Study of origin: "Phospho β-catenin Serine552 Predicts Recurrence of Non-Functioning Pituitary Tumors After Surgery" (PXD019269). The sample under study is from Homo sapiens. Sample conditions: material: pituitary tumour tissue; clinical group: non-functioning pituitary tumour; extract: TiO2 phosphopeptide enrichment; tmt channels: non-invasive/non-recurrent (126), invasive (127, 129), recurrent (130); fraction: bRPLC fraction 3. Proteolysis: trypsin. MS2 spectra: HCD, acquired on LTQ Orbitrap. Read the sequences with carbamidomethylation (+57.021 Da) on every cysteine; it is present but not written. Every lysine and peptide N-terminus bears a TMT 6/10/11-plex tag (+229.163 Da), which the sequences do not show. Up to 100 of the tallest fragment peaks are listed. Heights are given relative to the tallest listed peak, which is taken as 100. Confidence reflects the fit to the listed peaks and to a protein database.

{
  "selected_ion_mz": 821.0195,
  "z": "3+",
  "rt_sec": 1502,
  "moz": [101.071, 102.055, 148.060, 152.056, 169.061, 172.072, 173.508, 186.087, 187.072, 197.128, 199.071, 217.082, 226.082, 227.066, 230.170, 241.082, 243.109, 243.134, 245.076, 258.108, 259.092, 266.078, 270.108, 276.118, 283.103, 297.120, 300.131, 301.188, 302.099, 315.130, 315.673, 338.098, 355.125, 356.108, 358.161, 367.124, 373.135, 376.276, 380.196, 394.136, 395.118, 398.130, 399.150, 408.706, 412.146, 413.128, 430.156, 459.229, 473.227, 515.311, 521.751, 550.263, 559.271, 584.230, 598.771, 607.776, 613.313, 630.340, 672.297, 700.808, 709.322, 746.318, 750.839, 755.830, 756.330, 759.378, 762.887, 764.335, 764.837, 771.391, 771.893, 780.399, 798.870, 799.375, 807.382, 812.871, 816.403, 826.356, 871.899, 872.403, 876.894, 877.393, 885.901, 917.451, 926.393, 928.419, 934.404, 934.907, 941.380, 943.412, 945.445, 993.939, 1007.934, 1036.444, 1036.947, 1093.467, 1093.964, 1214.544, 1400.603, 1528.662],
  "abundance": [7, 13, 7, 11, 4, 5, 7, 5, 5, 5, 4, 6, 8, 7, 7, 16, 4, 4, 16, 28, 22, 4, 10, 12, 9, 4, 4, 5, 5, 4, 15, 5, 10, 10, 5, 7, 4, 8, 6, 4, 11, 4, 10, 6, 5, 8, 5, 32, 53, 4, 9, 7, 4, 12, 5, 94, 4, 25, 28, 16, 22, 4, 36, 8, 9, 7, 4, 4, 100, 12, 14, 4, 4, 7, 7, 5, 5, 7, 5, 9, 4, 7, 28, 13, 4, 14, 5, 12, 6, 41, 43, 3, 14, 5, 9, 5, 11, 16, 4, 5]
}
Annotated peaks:
ion	m/z
y1	148.060
y2	276.118
b2	515.311
b3	630.340
b3++	315.673
b4	759.378
b4++	380.196
b5	816.403
b5++	408.706
b6	945.445
b6++	473.227
b7++	521.751
b8++	550.263
b9	1214.544
b9++	607.776
b10++	672.297
b11	1400.603
b11++	700.808
b12	1528.662
b12++	764.837
b14++	885.901
b15++	943.412
b16++	1007.934
b17++	1036.444
b18++	1093.467
y2-H2O	258.108
y2-NH3	259.092
y3-NH3	373.135
y4-NH3	430.156
b3-NH3	613.313
b5-NH3	799.375
b6-NH3	928.419
b9-H2O++	598.771
b12-H2O++	755.830
b12-NH3++	756.330
b13-NH3++	812.871
b14-H2O++	876.894
b14-NH3++	877.393
b15-H2O++	934.404
b15-NH3++	934.907
a6	917.451
internal-EG-H2O	169.061
internal-GN	172.072
internal-GQ	186.087
internal-EG	187.072
internal-ED-CO	217.082
internal-ED-H2O	227.066
internal-NQ	243.109
internal-LE	243.134
internal-ED	245.076
internal-PGD	270.108
internal-EGQ-H2O	297.120
internal-GNQ	300.131
internal-DEG	302.099
internal-EGQ	315.130
internal-LED	358.161
internal-EPGD	399.150
internal-PGDEGQ	584.230
imm. Q	101.071
imm. E	102.055
whole tag	230.170
b17++ 13C	1036.947
b18++ 13C	1093.964
Candidate sequences:
1. REDEGEPGDEGQLEDEGNQE: 0.99
Molecular formula: C94[13C]4H150N27[15N]O46
Precursor mass error: +0.1 ppm
Matched intensity: 73%
Bond coverage: 17 of 19
Protein: Transcription elongation factor A protein-like 5 (TCEAL5, Q5H9L2)
Location: 54-73
Observed mass: 2460.037 Da
Order taken from the database: R1-E2, L13-E14